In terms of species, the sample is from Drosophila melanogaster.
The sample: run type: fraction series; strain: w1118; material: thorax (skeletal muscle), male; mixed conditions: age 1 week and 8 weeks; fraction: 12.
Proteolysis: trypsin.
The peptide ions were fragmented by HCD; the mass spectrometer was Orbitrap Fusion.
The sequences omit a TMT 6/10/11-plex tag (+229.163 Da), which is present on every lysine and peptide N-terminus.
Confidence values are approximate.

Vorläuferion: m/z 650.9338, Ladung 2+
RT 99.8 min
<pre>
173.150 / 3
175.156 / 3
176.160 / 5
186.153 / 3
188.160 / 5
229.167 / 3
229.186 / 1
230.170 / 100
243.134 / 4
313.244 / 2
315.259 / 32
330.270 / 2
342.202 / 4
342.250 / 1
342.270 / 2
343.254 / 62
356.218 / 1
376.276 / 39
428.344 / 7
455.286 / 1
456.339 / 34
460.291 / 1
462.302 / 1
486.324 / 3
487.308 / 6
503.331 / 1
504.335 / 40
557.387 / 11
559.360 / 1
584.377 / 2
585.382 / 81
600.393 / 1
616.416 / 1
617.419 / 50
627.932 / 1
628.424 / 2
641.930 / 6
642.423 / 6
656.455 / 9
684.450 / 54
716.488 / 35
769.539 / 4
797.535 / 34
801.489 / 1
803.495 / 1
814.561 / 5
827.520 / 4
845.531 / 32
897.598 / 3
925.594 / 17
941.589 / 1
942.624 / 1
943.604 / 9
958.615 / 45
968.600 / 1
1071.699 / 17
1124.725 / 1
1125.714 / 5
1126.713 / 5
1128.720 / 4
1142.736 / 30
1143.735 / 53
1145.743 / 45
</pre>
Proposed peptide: LLEVLQK [75%]; alternatively LLEVIQK [20%]
I/L variants: identical fragment masses.
Peak identities (first sequence): {"intact tag": 230.170, "int. LE": 243.134, "a1": 315.259, "int. LEV": 342.202, "b1": 343.254, "y1": 376.276, "a2": 428.344, "int. LEVL": 455.286, "b2": 456.339, "y2-H2O": 486.324, "y2-NH3": 487.308, "y2": 504.335, "a3": 557.387, "b3": 585.382, "y3-NH3": 600.393, "y3": 617.419, "precursor-H2O(2+)": 641.930, "precursor-NH3(2+)": 642.423, "a4": 656.455, "b4": 684.450, "y4": 716.488, "a5": 769.539, "b5": 797.535, "y5-H2O": 827.520, "y5": 845.531, "a6": 897.598, "b6": 925.594, "y6-NH3": 941.589, "y6": 958.615}